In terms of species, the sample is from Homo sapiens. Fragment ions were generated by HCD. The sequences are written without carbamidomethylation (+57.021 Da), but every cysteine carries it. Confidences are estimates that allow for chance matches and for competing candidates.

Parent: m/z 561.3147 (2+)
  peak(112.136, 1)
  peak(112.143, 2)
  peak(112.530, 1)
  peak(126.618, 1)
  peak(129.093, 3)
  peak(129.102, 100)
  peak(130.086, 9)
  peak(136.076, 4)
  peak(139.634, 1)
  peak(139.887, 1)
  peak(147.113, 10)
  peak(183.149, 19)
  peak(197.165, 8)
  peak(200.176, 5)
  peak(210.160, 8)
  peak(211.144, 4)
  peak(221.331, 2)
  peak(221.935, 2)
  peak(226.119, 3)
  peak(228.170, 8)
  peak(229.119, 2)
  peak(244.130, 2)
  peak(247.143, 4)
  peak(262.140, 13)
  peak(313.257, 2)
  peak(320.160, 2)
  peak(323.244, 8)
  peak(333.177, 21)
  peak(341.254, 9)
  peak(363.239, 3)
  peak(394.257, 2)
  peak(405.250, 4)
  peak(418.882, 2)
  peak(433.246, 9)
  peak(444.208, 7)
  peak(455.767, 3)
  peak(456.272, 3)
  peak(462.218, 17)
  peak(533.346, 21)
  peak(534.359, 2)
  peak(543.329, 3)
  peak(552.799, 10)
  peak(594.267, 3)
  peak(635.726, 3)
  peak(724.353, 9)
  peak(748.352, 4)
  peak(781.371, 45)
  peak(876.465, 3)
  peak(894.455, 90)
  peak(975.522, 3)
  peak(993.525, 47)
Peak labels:
147.11 y1 +K
262.14 y2 +D
333.18 y3 +A
462.22 y4 +E
724.35 y6 +YV
781.37 y7 +G
894.46 y8 +L
993.53 y9 +V
228.17 b2 +KV
341.25 b3 +L
975.52 b9
129.10 y1-H2O
130.09 y1-NH3
244.13 y2-H2O
444.21 y4-H2O
210.16 b2-H2O
211.14 b2-NH3
323.24 b3-H2O
543.33 b5-H2O
200.18 a2
313.26 a3
552.80 precursor-NH3++
229.12 int(VE)
320.16 int(GYV)
433.25 int(VLGY)
136.08 immonium Y
Ranked matches:
1. KVLGYVEADK: 0.99
Mods: none
Calculated mass: 1120.6128 Da
Mass error: +1.8 ppm
Share of listed intensity explained: 82%
Cleavages seen: 8 of 9
From protein: Signal-transducing adaptor protein 2 (STAP2, Q9UGK3)
Protein's organism: Homo sapiens
Precursor neutral mass: 1120.615 Da
Order not fixed by the main ion series: Y5-V6